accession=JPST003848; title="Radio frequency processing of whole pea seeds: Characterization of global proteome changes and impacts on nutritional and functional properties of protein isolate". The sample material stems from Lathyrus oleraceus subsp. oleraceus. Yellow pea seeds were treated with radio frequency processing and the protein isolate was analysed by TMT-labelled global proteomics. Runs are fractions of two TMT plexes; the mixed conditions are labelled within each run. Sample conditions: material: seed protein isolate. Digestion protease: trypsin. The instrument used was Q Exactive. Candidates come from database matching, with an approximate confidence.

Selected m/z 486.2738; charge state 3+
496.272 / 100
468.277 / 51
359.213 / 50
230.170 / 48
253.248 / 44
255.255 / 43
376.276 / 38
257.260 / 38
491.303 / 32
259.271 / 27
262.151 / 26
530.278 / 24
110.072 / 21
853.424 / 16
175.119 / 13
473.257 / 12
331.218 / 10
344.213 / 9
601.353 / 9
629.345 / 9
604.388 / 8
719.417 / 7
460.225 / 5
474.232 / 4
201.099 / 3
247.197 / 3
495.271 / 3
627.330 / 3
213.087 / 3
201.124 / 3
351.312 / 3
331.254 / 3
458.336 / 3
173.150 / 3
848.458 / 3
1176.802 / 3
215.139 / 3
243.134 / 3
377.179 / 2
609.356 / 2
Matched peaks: 496.272 (b2) | 468.277 (a2) | 359.213 (b1) | 230.170 (intact tag) | 376.276 (y1) | 491.303 (y2) | 110.072 (immonium H) | 853.424 (b5) | 331.218 (a1) | 604.388 (y3) | 719.417 (y4) | 848.458 (y5) | 215.139 (internal-IE-CO) | 243.134 (internal-IE) | 609.356 (b3)
Match: [TMT6plex]-EHIEDIDK[TMT6plex] - 0.99
Modified residues: a TMT 6/10/11-plex tag on the N-terminus and a TMT 6/10/11-plex tag on K8; Formula: C58[13C]8H107N13[15N]2O21; Calculated mass: 1455.7975 Da; Backbone bonds with an ion: 7 of 7; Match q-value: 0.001; Protein: Transcriptional coactivator p15 (PC4) C-terminal domain-containing protein (KIW84_051927, A0A9D4WMC2); Location: 152-159; Organism: Pisum sativum; Neutral mass: 1455.800 Da; Order not fixed by the main ion series: none